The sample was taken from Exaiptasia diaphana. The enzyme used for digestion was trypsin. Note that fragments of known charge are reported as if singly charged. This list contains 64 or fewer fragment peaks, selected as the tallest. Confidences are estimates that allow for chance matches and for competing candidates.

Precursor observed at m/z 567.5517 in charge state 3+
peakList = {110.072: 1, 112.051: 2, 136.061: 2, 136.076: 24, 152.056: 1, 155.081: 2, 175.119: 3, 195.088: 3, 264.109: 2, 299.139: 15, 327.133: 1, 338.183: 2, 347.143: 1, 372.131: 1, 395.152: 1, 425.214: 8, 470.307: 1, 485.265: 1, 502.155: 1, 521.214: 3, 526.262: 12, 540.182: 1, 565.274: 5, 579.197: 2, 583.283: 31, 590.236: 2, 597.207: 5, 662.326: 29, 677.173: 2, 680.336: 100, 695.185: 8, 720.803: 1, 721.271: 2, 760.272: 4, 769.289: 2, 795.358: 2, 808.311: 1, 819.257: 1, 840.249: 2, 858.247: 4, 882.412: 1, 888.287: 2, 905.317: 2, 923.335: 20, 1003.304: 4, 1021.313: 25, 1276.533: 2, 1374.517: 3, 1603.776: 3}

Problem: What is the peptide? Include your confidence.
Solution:
#1 YYGHS[Phospho]MSDPGTSYR | 0.98

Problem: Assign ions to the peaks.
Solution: 175.119 = y1, 338.183 = y2, 425.214 = y3, 526.262 = y4, 583.283 = y5, 680.336 = y6, 795.358 = y7, 1374.517 = y12, 769.289 = y13²⁺, 327.133 = b2, 521.214 = b4, 819.257 = b6, 1021.313 = b8, 565.274 = y5-H2O, 662.326 = y6-H2O, 1276.533 = y12-H3PO4, 590.236 = b5-H3PO4, 721.271 = b6-H3PO4, 808.311 = b7-H3PO4, 923.335 = b8-H3PO4, 1003.304 = b8-H2O, 502.155 = b8-H2O²⁺, 579.197 = b10-H2O²⁺, 299.139 = a2, 155.081 = internal-PG, 195.088 = internal-GH, 110.072 = imm(H), 136.076 = imm(Y)

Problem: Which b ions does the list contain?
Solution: b2, b4, b6 and b8.